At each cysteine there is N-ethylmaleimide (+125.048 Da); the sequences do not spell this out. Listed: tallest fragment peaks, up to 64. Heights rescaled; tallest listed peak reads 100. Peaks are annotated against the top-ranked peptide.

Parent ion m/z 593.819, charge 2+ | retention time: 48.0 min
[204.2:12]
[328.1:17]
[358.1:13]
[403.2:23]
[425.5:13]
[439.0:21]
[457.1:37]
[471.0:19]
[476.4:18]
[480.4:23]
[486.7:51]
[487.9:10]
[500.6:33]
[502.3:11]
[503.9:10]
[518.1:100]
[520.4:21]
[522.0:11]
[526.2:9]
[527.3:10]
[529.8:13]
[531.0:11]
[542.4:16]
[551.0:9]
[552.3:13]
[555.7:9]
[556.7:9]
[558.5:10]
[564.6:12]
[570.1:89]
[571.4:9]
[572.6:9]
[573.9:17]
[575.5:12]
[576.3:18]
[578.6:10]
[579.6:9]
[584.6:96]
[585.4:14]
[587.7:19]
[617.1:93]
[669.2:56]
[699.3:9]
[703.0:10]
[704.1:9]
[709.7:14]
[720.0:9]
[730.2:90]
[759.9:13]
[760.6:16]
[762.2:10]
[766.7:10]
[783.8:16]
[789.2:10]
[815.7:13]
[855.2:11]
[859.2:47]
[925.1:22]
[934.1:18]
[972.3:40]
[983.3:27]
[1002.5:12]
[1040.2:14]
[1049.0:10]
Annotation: [(204.2, "y2"), (403.2, "y4"), (518.1, "y5"), (617.1, "y6"), (730.2, "y7"), (859.2, "y8"), (972.3, "y9"), (486.7, "y9++"), (328.1, "b3"), (457.1, "b4"), (570.1, "b5"), (669.2, "b6"), (855.2, "b8"), (983.3, "b9"), (1040.2, "b10"), (439.0, "b4-H2O"), (584.6, "precursor-H2O++")]
Proposed peptides:
1) VDLELVDAQGK - 99%
PTMs: none
Molecular formula: C51H87N13O19
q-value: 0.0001
Order taken from the database: V1-D2

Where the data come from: The peptides result from digestion with trypsin. Which instrument and fragmentation? Orbitrap Fusion Lumos and CID. Expect fragment mass errors of up to 0.5 m/z.